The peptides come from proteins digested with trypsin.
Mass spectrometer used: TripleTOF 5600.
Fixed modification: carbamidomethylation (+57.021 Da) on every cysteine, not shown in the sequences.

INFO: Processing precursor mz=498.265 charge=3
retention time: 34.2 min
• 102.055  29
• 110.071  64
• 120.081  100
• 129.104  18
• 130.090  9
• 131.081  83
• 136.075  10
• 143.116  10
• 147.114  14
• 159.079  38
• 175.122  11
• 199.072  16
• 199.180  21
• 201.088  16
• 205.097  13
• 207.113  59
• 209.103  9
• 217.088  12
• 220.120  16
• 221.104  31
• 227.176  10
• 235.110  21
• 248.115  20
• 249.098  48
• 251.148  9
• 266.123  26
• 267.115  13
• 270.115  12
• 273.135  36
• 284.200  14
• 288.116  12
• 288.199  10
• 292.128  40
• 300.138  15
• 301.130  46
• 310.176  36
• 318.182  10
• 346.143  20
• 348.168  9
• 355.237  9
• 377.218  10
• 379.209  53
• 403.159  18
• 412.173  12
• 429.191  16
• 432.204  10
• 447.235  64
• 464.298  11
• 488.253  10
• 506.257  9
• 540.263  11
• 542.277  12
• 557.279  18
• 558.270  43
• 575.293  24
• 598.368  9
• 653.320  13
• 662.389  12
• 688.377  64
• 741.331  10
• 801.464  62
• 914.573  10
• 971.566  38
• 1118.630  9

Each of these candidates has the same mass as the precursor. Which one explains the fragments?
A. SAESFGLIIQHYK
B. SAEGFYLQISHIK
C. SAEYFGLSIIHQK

Answer: A, SAESFGLIIQHYK. Matched ions (b and y): 10 for A, 3 for B and 3 for C.

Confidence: near certain
Fragment matches: 102.055 = imm(E) | 110.071 = imm(H) | 120.081 = imm(F) | 129.104 = y1-H2O+ | 131.081 = a2+ | 136.075 = imm(Y) | 147.114 = y1+ | 159.079 = b2+ | 199.180 = int. LI-CO | 201.088 = int. AE | 205.097 = int. FG | 207.113 = int. SF-CO | 227.176 = int. LI | 235.110 = int. SF | 266.123 = int. QH | 273.135 = int. HY-CO | 288.116 = b3+ | 292.128 = int. SFG | 301.130 = int. HY | 310.176 = y2+ | 318.182 = int. FGL | 379.209 = int. IQH | 429.191 = int. QHY | 447.235 = y3+ | 557.279 = y4-H2O+ | 558.270 = y4-NH3+ | 575.293 = y4+ | 688.377 = y5+ | 801.464 = y6+ | 971.566 = y8+ | 1118.630 = y9+